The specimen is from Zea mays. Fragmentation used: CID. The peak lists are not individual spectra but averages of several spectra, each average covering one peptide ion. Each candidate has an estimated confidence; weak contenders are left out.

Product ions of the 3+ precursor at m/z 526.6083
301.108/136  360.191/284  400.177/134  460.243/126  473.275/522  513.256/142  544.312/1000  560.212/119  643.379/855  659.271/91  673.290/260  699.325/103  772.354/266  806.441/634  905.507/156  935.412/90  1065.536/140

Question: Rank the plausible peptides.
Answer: GQDVIC[Carbamidomethyl]VYVAIGQR (high)

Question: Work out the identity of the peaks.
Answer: 301.108 is b(3), 360.191 is y(3), 400.177 is b(4), 473.275 is y(4), 513.256 is b(5), 544.312 is y(5), 643.379 is y(6), 673.290 is b(6), 772.354 is b(7), 806.441 is y(7), 905.507 is y(8), 935.412 is b(8), 1065.536 is y(9)

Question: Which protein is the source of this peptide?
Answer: ATP synthase subunit alpha, chloroplastic (atpA, P05022), residues 189 to 202.